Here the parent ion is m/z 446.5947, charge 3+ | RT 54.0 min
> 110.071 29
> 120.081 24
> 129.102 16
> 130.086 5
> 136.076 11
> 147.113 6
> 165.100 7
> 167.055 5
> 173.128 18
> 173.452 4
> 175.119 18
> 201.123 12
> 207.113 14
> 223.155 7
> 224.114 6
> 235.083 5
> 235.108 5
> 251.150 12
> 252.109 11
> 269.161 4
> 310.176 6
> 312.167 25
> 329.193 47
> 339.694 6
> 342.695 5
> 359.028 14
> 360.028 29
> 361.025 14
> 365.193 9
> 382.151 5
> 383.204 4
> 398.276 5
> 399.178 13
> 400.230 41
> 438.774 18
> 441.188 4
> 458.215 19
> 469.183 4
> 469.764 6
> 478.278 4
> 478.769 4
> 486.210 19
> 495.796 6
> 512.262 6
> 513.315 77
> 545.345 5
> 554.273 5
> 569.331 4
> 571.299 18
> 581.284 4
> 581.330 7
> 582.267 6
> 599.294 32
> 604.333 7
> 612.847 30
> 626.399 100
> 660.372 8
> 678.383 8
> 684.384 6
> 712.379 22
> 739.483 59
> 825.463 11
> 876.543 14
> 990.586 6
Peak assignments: 175.12 = y1 +R, 329.19 = y3 +PG, 165.10 = y3²⁺, 400.23 = y4 +A, 513.32 = y5 +L, 626.40 = y6 +I, 739.48 = y7 +L, 876.54 = y8 +H, 438.77 = y8²⁺, 990.59 = y9 +N, 495.80 = y9²⁺, 569.33 = y10²⁺ +F, 612.85 = y11²⁺ +S, 201.12 = b2 +IS, 599.29 = b5 +FNH, 712.38 = b6 +L, 825.46 = b7 +I, 312.17 = y3-NH3, 383.20 = y4-NH3, 604.33 = y11-NH3²⁺, 581.28 = b5-H2O, 582.27 = b5-NH3, 173.13 = a2, 571.30 = a5, 684.38 = a6, 207.11 = int(SF-CO), 223.16 = int(HL-CO), 224.11 = int(NH-CO), 235.11 = int(SF), 251.15 = int(HL), 252.11 = int(NH), 365.19 = int(NHL), 399.18 = int(FNH), 478.28 = int(NHLI), 486.21 = int(SFNH), 512.26 = int(FNHL), 110.07 = immonium H, 120.08 = immonium F
Peptide: ISFNHLILAPGR [almost certain]
Chemical formula: C62H100N18O15
Monoisotopic mass: 1336.7616 Da
Intensity explained: 78%
Backbone bonds with an ion: 10 of 11
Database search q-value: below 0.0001
Species: Sulfurospirillum multivorans
Precursor neutral mass: 1336.762 Da
Order taken from the database: P10-G11

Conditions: Organisms in this study: Sulfurospirillum multivorans and Sulfurospirillum cavolei NBRC 109482. The protease here was trypsin. Note that the data were acquired on Orbitrap Fusion with HCD fragmentation.